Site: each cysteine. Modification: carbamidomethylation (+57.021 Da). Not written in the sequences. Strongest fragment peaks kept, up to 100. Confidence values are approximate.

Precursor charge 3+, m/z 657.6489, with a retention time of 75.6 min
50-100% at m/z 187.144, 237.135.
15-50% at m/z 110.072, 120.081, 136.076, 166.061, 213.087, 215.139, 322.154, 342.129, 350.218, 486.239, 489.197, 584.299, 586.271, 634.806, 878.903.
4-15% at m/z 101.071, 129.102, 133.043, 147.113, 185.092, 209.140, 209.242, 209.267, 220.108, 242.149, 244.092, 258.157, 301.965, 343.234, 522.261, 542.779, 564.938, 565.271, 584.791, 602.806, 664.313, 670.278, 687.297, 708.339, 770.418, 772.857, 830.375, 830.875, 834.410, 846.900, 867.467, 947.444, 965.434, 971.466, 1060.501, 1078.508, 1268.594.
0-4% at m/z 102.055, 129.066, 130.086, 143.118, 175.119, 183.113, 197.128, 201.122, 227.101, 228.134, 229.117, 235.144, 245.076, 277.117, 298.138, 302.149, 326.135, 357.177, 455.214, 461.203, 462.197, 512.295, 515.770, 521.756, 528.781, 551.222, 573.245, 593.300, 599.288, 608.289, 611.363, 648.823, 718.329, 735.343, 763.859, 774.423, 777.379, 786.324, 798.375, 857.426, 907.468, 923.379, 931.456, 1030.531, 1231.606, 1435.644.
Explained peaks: 175.119 -> y1 +R, 322.154 -> y2 +M(ox), 551.222 -> y4 +ND, 664.313 -> y5 +I, 777.379 -> y6 +L, 834.410 -> y7 +G, 971.466 -> y8 +H, 486.239 -> y8++, 521.756 -> y9++ +A, 586.271 -> y10++ +E, 1268.594 -> y11 +P, 634.806 -> y11++, 708.339 -> y12++ +F, 772.857 -> y13++ +E, 830.375 -> y14++ +D, 878.903 -> y15++ +P, 215.139 -> b2 +TL, 258.157 -> y2-CH4SO, 770.418 -> y7-CH4SO, 907.468 -> y8-CH4SO, 602.806 -> y11-CH4SO++, 763.859 -> y13-H2O++, 798.375 -> y14-CH4SO++, 846.900 -> y15-CH4SO++, 197.128 -> b2-H2O, 187.144 -> a2, 298.138 -> PEA internal, 342.129 -> PDE internal, 455.214 -> LPDE internal, 489.197 -> PDEF internal, 102.055 -> immonium E, 110.072 -> immonium H, 120.081 -> immonium F, 830.875 -> y14++ isotope
Top hit: TLPDEFPEAHGLINDM(ox)R
Chance of being right: 99%
Mass error: +2.3 ppm; Explained intensity: 50%; Cleavages seen: 14 of 16; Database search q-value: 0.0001; Observed mass: 1969.925 Da; Residues whose order the peaks leave open: T1-L2, N14-D15

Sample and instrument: The sample comes from Arabidopsis thaliana. Recorded for this sample: strain: Columbia-0; genotype: wild type. Enzyme used for proteolysis: trypsin. Mass spectrometer Q Exactive HF, fragmentation HCD.